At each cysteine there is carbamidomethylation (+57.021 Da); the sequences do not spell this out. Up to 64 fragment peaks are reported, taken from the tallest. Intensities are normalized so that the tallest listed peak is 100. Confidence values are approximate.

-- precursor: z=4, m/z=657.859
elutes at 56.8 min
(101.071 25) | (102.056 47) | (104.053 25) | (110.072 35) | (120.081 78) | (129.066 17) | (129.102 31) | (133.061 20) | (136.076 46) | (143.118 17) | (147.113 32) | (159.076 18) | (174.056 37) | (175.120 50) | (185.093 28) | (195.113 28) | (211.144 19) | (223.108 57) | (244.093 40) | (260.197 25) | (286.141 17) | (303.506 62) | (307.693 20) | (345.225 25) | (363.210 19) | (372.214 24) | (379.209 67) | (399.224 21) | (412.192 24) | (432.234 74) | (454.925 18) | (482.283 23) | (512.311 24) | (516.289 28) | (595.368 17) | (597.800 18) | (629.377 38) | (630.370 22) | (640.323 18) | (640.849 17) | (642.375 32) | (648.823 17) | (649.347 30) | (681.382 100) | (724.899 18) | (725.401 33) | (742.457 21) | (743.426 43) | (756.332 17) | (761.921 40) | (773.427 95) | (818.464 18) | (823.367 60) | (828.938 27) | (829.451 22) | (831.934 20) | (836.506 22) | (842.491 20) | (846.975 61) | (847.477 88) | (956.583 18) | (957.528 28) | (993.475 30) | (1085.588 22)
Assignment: HAGLPW[Dioxidation]ELGLAETHQTLILNNLR
Estimated probability: 40%
Observed mass: 2627.407 Da
Labelled peaks:
| m/z | ion |
|---|---|
| 101.071 | Q immonium |
| 102.056 | E immonium |
| 110.072 | H immonium |
| 175.120 | y1 |
| 379.209 | b4 |
| 412.192 | b7++ |
| 516.289 | y4 |
| 629.377 | y5 |
| 742.457 | y6 |
| 761.921 | y13++ |
| 818.464 | y14++ |
| 823.367 | b7 |
| 846.975 | y15++ |
| 847.477 | y15++ isotope |
| 956.583 | y8 |
| 993.475 | b9 |

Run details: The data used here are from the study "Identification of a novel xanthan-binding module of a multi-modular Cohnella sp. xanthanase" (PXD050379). The sample comes from Cohnella sp. Sample details: strain: 56 VKM B-36720; genome: JAZDQE000000000; material: culture supernatant (secretome); extract: in-gel tryptic digest. Digest: trypsin. Fragment spectra were generated by HCD and measured on Q Exactive HF.